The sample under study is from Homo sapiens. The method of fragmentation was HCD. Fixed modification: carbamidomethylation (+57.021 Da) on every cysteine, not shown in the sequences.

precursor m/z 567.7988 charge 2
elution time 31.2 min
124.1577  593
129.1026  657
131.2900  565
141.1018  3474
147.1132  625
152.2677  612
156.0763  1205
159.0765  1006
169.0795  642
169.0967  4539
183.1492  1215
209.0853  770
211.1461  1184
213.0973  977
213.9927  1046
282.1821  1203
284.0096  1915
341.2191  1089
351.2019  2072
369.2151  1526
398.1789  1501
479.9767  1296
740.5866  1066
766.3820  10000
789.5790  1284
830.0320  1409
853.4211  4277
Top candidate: APLSPTGLGQGH (0.99)
Modifications: none
Elemental formula: C49H79N15O16
Calculated monoisotopic mass: 1133.5829 Da
Precursor mass error: +0.1 ppm
Taxon: Homo sapiens
Observed mass: 1133.583 Da
Residues the ladder does not order: A1-P2, P5-L8, G9-Q10
Labelled peaks:
124.1577  593 "?"
129.1026  657 "?"
131.2900  565 "?"
141.1018  3474 "a2"
147.1132  625 "?"
152.2677  612 "?"
156.0763  1205 "y1"
159.0765  1006 "int TG"
169.0795  642 "?"
169.0967  4539 "b2"
183.1492  1215 "int PL-28"
209.0853  770 "?"
211.1461  1184 "int PL"
213.0973  977 "y2"
213.9927  1046 "?"
282.1821  1203 "b3"
284.0096  1915 "?"
341.2191  1089 "a4"
351.2019  2072 "b4-18"
369.2151  1526 "b4"
398.1789  1501 "y4"
479.9767  1296 "?"
740.5866  1066 "?"
766.3820  10000 "y8"
789.5790  1284 "?"
830.0320  1409 "?"
853.4211  4277 "y9"